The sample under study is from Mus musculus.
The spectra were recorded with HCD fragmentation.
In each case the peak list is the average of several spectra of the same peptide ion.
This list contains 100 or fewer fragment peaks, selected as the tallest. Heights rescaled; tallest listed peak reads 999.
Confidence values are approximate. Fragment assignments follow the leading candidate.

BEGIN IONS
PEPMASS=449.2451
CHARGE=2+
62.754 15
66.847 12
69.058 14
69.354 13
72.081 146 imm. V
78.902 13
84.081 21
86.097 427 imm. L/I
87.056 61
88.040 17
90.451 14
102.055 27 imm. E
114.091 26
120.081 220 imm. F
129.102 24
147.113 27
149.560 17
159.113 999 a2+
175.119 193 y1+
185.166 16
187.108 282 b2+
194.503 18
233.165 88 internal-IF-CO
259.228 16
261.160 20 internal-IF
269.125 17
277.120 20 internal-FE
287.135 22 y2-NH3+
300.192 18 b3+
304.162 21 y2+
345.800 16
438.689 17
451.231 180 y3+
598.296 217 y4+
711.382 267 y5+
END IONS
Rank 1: SVIFFER
How sure: high
Modified residues: none | Formula: C43H64N10O11 | Calculated mass: 896.4756 Da | Matched intensity: 89% | Backbone bonds with an ion: 5 of 6 | From protein: Dynein axonemal intermediate chain 7 (Dnai7, Q6TDU8) | Taxon: Mus musculus